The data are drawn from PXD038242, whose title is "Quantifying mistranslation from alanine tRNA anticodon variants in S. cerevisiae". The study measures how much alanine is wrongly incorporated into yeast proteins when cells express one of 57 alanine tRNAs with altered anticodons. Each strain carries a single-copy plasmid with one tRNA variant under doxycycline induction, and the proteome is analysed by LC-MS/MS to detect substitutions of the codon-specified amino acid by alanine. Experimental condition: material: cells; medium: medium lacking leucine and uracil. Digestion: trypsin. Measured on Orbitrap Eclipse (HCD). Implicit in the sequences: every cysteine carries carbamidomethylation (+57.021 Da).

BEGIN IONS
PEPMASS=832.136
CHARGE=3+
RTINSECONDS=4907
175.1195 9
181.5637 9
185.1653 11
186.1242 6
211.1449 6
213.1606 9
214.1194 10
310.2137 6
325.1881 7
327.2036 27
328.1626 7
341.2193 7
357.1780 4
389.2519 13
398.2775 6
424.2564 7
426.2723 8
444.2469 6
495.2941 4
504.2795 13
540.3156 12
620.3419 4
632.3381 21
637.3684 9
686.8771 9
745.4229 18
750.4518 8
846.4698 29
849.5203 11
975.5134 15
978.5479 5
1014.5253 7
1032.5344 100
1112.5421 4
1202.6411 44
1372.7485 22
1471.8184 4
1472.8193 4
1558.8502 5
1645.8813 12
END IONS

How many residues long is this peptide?
Residues: 22.

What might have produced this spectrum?
IVNVNPLVSSVK[Acetyl]K[Acetyl]GETLQDTIR
Est. probability: 0.90

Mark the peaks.
  175.1195 y1
  185.1653 a2
  186.1242 y3-H2O^2
  211.1449 internal PL
  213.1606 b2
  214.1194 internal VN
  310.2137 internal PLV
  325.1881 internal NPL
  327.2036 b3
  328.1626 internal NVN
  341.2193 internal K[Acetyl]K[Acetyl]
  357.1780 internal K[Acetyl]GE
  389.2519 y3
  398.2775 a4
  424.2564 internal VNPL
  426.2723 b4
  444.2469 internal SSVK[Acetyl]
  504.2795 y4
  540.3156 b5
  620.3419 b6-NH3
  632.3381 y5
  637.3684 b6
  686.8771 y11^2
  745.4229 y6
  750.4518 b7
  846.4698 y7
  849.5203 b8
  975.5134 y8
  1014.5253 y9-H2O
  1032.5344 y9
  1202.6411 y10
  1372.7485 y11
  1471.8184 y12
  1472.8193 y12 13C
  1558.8502 y13
  1645.8813 y14

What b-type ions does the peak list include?
b2, b3, b4, b5, b6, b7 and b8.

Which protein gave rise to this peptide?
Multifunctional protein URA2 (URA2, P07259), residues 1978 to 1999.